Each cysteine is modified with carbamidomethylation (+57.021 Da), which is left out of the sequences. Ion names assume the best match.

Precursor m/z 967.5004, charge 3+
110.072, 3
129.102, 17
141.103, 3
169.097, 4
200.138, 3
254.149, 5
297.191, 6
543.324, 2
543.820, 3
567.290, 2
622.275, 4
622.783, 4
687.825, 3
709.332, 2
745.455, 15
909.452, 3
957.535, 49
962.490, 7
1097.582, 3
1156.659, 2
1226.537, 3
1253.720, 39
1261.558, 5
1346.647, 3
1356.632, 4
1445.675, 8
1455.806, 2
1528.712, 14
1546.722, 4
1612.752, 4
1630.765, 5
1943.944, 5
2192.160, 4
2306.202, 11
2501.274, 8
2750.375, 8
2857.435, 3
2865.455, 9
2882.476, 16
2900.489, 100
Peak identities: none made
Peptide matches: unassigned

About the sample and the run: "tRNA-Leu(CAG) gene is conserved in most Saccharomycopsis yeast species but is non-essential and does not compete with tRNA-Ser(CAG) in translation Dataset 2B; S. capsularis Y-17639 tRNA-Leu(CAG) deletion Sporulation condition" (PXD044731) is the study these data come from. Material from Saccharomycopsis capsularis was analysed. Conditions of this sample: strain: NRRL Y-17639; genotype: tRNA-Leu(CAG) deletion; material: cells; treatment: sporulation condition; medium: YM agar; time: 24 days at 25 °C. The enzyme used for digestion was trypsin. Instrument = Q Exactive. Where isotope peaks gave a fragment's charge, it was converted to its singly charged m/z.